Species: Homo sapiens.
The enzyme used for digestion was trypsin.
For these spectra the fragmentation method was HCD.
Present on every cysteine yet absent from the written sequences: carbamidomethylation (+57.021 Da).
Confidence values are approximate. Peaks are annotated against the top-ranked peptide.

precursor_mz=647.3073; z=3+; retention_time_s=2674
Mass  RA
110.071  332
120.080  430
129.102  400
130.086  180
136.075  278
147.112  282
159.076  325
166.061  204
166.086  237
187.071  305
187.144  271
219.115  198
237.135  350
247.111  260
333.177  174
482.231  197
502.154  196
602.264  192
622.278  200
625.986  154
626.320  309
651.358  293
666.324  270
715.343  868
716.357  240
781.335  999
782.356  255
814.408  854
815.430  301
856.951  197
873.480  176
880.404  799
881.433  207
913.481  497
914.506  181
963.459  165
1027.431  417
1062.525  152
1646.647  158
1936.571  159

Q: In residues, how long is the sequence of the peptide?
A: 17 residues long.

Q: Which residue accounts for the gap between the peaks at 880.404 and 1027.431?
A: Subtraction gives 147.027, which matches the residue mass of methionine (M) with oxidation (147.035).

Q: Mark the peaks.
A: 147.112 = y1, 333.177 = y3, 781.335 = y7, 880.404 = y8, 1027.431 = y9, 602.264 = b5, 715.343 = b6, 814.408 = b7, 913.481 = b8, 666.324 = b12^2, 129.102 = y1-H2O, 130.086 = y1-NH3, 159.076 = internal EG-CO, 187.071 = internal EG, 219.115 = internal VM(ox)-CO, 237.135 = internal HV, 247.111 = internal VM(ox), 110.071 = imm H, 120.080 = imm F, 136.075 = imm Y

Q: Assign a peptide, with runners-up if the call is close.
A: YSHVDLVVM(ox)VDGFEGEK [0.99]

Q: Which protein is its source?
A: Serine--tRNA ligase, cytoplasmic (SARS1, P49591), residues 168 to 184.

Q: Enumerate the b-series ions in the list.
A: b5, b6, b7, b8 and b12.

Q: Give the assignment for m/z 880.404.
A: The ion observed at m/z 880.404 is y8. It represents the last 8 residues (VDGFEGEK), charge 1+.

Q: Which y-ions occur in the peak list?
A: y1, y3, y7, y8 and y9.